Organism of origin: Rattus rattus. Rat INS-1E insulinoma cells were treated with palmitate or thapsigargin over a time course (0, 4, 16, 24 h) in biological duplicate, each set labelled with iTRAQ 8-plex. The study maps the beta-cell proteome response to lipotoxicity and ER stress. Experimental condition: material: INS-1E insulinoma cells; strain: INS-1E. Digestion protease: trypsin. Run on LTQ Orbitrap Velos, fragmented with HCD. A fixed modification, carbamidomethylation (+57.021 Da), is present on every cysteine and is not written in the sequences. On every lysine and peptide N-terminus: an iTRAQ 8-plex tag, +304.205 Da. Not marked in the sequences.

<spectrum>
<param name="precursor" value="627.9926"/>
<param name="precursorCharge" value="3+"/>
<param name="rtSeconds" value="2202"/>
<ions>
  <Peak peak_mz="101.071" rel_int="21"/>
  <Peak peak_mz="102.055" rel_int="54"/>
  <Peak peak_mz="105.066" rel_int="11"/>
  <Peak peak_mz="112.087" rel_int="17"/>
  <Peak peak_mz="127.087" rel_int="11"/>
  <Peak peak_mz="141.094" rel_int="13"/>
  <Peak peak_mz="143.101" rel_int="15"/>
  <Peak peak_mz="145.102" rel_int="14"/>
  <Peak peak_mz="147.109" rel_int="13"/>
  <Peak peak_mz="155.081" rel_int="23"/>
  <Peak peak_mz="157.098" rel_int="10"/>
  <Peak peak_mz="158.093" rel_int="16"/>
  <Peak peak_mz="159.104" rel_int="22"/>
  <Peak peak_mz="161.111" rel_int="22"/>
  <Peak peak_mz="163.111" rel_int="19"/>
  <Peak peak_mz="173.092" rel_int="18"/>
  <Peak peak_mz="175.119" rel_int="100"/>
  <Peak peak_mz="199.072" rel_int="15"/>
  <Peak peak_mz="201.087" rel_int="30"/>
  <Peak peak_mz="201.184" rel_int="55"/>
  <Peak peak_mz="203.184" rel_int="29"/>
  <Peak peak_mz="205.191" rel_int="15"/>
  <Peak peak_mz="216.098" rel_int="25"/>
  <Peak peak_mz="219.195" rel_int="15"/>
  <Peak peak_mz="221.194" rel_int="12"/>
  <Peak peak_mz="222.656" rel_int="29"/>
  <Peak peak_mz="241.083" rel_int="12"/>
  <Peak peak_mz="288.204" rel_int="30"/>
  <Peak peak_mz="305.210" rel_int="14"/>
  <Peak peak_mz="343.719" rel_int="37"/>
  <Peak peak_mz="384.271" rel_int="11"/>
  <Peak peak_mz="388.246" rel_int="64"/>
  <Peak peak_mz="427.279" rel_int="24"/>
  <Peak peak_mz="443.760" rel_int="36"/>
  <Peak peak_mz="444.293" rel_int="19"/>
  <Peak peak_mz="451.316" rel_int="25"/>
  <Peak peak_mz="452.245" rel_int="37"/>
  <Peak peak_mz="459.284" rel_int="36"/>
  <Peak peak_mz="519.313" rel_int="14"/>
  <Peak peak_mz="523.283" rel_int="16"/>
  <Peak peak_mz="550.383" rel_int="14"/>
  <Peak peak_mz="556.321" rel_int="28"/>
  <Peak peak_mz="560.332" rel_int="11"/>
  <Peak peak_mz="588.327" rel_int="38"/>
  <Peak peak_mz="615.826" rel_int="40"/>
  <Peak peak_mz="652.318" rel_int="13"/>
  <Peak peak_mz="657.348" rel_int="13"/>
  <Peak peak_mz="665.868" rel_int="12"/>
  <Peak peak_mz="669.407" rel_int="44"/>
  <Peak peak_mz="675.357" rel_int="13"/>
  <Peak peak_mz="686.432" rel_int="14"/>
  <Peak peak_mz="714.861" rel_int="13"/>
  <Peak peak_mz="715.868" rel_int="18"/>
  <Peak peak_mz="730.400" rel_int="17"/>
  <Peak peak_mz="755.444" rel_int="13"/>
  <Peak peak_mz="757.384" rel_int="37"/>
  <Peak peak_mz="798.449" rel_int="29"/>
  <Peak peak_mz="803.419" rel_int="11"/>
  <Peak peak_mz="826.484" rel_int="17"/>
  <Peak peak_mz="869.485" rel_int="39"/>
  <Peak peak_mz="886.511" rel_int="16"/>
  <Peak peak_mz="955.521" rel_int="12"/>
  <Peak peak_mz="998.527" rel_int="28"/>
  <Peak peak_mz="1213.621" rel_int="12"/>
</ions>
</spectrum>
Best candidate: M(+15.99)AESQEAELERLR (secure, 99%)
PTMs: oxidation on M1
Molecular formula: C70[13C]7H132N23[15N]O28S
Theoretical neutral mass: 1880.9569 Da
Precursor mass error: -0.5 ppm
Measured neutral mass: 1880.956 Da
Peaks accounted for: 175.119 -> y(1); 288.204 -> y(2); 222.656 -> y(3)++; 686.432 -> y(5); 343.719 -> y(5)++; 886.511 -> y(7); 443.760 -> y(7)++; 615.826 -> y(10)++; 715.868 -> y(12)++; 452.245 -> b(1); 523.283 -> b(2); 158.093 -> y(1)-NH3; 427.279 -> y(3)-NH3; 556.321 -> y(4)-NH3; 669.407 -> y(5)-NH3; 798.449 -> y(6)-NH3; 869.485 -> y(7)-NH3; 998.527 -> y(8)-NH3; 1213.621 -> y(10)-NH3; 459.284 -> b(2)-CH4SO; 588.327 -> b(3)-CH4SO; 675.357 -> b(4)-CH4SO; 803.419 -> b(5)-CH4SO; 173.092 -> int. AE-CO; 201.087 -> int. AE; 216.098 -> int. SQ; 101.071 -> immonium Q; 102.055 -> immonium E; 112.087 -> immonium R-NH3; 305.210 -> whole tag